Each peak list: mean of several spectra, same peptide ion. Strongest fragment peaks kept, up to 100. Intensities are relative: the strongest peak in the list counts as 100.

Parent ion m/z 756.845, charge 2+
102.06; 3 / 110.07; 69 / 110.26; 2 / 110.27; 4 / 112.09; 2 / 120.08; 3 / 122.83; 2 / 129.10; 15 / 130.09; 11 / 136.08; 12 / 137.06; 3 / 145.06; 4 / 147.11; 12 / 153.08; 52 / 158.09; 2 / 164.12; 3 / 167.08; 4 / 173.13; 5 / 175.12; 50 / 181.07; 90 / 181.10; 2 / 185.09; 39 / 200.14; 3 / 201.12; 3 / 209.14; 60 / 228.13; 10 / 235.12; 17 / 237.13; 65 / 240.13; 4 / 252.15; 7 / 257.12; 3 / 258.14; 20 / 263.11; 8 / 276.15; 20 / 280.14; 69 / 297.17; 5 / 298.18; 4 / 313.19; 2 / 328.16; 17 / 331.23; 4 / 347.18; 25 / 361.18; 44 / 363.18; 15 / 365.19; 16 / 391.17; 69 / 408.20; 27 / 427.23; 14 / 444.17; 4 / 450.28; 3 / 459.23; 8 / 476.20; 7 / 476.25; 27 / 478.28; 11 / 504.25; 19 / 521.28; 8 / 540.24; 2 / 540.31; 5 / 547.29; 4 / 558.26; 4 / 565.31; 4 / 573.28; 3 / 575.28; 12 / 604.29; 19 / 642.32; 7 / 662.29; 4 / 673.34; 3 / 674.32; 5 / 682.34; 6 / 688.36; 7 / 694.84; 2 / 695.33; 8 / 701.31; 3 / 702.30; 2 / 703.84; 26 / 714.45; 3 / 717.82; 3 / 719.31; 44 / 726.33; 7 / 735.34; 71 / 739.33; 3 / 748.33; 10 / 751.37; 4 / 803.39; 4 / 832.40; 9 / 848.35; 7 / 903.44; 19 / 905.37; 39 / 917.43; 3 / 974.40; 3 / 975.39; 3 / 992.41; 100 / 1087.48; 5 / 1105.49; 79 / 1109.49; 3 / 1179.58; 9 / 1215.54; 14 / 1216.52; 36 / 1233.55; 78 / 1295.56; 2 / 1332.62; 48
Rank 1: [Carbamyl]-HVQLSGEGWDADR
Confidence: 99%
Modified residues: carbamylation on the N-terminus | Bond coverage: 10 of 12 | Protein: Peptidase B (pepB, P37095) | Taxon: Escherichia coli | Residues the ladder does not order: W9-D10, A11-D12
Marked peaks:
- Imm-E, 102.06
- Imm-H, 110.07
- Imm-R-NH3, 112.09
- int. SG, 145.06
- a1, 153.08
- y1-NH3, 158.09
- int. LS-CO, 173.13
- y1, 175.12
- b1, 181.07
- int. VQ-CO, 200.14
- int. LS, 201.12
- int. VQ, 228.13
- int. LSG-H2O, 240.13
- a2, 252.15
- int. LSG, 258.14
- b2, 280.14
- y3, 361.18
- b3-NH3, 391.17
- b3, 408.20
- b4-NH3, 504.25
- b4, 521.28
- y5, 662.29
- y6, 719.31
- parent-NH3 2+, 748.33
- y7, 848.35
- y8, 905.37
- y9-H2O, 974.40
- y9-NH3, 975.39
- y9, 992.41
- y10-H2O, 1087.48
- y10, 1105.49
- y11-H2O, 1215.54
- y11-NH3, 1216.52
- y11, 1233.55
- y12, 1332.62

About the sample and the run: The sample analysed here came from Escherichia coli. Peptides were fragmented with HCD.